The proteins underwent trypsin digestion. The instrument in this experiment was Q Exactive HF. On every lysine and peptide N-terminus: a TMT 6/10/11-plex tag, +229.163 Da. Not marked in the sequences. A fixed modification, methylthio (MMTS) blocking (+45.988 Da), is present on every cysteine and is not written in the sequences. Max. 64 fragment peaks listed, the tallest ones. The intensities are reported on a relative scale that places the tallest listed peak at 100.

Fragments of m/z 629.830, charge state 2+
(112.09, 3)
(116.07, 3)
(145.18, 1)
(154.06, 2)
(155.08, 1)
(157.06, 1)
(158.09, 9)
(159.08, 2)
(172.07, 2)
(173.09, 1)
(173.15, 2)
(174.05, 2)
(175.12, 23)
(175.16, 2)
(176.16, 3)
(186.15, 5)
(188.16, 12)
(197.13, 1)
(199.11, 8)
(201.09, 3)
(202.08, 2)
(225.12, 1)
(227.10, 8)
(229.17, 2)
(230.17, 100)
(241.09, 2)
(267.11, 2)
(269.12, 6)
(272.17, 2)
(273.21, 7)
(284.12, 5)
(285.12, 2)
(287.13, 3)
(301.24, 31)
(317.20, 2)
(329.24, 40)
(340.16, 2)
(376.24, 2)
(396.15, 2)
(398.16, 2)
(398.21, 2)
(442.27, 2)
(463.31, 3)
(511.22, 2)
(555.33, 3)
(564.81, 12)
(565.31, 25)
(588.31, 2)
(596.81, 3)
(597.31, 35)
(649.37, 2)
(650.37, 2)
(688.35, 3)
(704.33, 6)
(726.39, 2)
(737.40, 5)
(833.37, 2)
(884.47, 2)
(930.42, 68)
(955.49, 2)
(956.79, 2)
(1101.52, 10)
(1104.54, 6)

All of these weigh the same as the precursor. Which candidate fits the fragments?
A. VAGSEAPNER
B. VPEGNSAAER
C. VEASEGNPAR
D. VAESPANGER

B.

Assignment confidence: very strong, 99%
Marked peaks: {"230.17": "intact tag", "930.42": "y9", "329.24": "b1", "301.24": "a1", "175.12": "y1", "158.09": "y1-NH3", "704.33": "y7", "284.12": "internal-PEG", "112.09": "imm. R-NH3", "287.13": "y2-NH3", "555.33": "b3", "726.39": "b5", "884.47": "b7", "833.37": "y8", "955.49": "b8", "398.16": "internal-PEGN"}